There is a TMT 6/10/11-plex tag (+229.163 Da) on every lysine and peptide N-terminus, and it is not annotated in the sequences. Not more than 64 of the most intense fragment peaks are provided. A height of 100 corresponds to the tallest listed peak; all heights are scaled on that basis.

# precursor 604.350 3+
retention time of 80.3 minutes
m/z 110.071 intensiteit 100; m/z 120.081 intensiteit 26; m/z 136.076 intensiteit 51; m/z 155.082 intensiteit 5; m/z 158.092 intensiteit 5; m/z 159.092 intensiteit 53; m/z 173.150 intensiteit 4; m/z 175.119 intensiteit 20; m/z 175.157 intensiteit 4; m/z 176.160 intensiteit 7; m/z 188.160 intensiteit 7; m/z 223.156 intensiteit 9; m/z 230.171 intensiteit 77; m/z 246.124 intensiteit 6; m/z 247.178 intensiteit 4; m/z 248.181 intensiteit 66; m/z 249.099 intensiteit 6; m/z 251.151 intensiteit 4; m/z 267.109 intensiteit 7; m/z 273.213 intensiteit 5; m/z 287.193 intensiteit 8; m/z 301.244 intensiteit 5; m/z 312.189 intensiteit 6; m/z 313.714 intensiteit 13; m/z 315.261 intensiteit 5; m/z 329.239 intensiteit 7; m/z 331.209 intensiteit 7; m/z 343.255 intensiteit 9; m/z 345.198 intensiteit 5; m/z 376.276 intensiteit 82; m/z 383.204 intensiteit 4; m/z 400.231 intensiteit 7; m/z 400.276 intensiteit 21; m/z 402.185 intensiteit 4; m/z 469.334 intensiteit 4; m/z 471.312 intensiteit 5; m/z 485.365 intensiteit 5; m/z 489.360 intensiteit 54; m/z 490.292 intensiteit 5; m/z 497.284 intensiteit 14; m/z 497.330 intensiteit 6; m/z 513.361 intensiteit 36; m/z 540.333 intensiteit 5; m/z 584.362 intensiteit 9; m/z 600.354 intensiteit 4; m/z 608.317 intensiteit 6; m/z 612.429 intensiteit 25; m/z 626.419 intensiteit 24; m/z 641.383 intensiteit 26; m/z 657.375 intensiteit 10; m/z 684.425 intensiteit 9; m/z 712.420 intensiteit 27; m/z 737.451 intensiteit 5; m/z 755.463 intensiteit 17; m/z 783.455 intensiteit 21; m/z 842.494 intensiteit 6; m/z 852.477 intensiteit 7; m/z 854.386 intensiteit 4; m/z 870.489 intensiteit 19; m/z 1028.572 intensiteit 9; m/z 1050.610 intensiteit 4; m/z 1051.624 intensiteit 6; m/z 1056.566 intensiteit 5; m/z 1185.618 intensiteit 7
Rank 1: GPLSGAASWEHIK
Estimated confidence: 0.90
PTMs: only the fixed ones | Calculated mass: 1810.0143 Da | Share of listed intensity explained: 59% | Cleavages seen: 11 of 12 | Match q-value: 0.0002 | Protein: tRNA-dihydrouridine(16/17) synthase [NAD(P)(+)]-like (DUS1L, Q6P1R4) | Location: 183-195 | Organism: Homo sapiens | Observed mass: 1810.028 Da | Stretches of unproven order: P2-L3
Annotation: H immonium 110.071 | W immonium 159.092 | internal HI-CO 223.156 | cleaved tag 230.171 | internal EH-H2O 249.099 | internal HI 251.151 | internal EH 267.109 | b1 287.193 | y3^2 313.714 | y1 376.276 | a3 469.334 | y2 489.360 | b3 497.330 | b4 584.362 | y3 626.419 | b5 641.383 | a6 684.425 | b6 712.420 | y4-H2O 737.451 | y4 755.463 | b7 783.455 | a8 842.494 | b8-H2O 852.477 | b8 870.489 | y6 1028.572 | b9 1056.566 | b10 1185.618

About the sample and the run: Source species: Homo sapiens. Proteins were cut into peptides with trypsin. Spectra were acquired by HCD fragmentation; the instrument was LTQ Orbitrap.